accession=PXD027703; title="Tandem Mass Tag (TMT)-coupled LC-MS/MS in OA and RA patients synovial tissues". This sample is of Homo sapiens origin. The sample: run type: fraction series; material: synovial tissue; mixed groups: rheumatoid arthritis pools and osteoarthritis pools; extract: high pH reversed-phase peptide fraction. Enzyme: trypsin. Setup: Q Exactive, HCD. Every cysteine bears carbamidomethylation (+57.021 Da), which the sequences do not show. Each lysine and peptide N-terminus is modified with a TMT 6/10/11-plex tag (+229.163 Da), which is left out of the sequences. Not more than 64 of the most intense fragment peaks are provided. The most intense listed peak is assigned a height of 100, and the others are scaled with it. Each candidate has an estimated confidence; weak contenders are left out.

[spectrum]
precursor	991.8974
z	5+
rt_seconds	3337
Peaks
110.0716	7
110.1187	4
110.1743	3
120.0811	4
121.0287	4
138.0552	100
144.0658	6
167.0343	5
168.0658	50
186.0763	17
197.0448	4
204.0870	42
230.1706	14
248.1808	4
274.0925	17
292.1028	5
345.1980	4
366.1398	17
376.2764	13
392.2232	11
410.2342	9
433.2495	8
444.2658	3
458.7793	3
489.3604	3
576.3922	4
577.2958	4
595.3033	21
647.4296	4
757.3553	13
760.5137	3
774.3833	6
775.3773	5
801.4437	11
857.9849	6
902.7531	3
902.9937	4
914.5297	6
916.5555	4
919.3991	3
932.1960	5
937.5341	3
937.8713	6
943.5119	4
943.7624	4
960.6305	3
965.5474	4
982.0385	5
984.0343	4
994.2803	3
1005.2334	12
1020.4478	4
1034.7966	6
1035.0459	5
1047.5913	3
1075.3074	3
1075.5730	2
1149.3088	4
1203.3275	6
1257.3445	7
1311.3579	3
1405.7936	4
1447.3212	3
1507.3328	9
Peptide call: VDKDLQSLEDILHQVENK plus an N-glycan near 2143 Da; its composition is open, taking the precursor as the M+2 isotope peak
Probability: 0.90
Could also be: -
Observed mass: 4954.451 Da
Interpreted peaks: {"y1": 376.2764, "b2": 444.2658, "b4": 916.5555, "b4(2+)": 458.7793, "b10(2+)": 801.4437, "b11(2+)": 857.9849, "b12(2+)": 914.5297, "HexNAc fragment oxonium": 138.0552, "HexNAc fragment oxonium": 144.0658, "HexNAc-2H2O oxonium": 168.0658, "HexNAc-H2O oxonium": 186.0763, "HexNAc oxonium": 204.0870, "HexHexNAc oxonium": 366.1398, "Y0(3+)": 937.5341, "Y1(3+)": 1005.2334, "Y0(2+)": 1405.7936, "Y1(2+)": 1507.3328, "Imm-H": 110.0716, "intact tag": 230.1706, "Y0(3+) M+1": 937.8713}